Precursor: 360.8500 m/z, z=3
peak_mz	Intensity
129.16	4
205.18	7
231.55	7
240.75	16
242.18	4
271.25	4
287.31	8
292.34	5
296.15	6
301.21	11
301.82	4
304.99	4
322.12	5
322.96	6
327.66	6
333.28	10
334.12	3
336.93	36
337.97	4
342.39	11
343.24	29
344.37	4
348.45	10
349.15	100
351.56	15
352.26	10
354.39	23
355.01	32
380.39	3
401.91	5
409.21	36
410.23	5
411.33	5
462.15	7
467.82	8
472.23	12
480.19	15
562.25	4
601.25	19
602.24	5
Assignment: KITEEASM(ox)R, almost certain
Modifications: oxidation on M8 | Mass error: +0.1 ppm | Explained intensity: 46% | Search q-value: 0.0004
Ions assigned:
* 240.75 = y4^2
* 242.18 = b2
* 301.21 = b5^2
* 322.12 = y2
* 336.93 = b6^2
* 343.24 = b3
* 355.01 = parent-H2O^3
* 409.21 = y3
* 410.23 = y3+i
* 462.15 = y4-H2O
* 472.23 = b4
* 480.19 = y4
* 601.25 = b5
* 602.24 = b5+i

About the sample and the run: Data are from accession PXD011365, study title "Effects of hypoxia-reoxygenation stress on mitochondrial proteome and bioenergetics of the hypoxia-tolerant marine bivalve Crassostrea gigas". Species: Magallana gigas. Recorded for this sample: material: gill mitochondria; extract: phosphoprotein-enriched mitochondrial proteins. The digesting enzyme was trypsin. The fragment scans are low resolution (about ±0.5 m/z).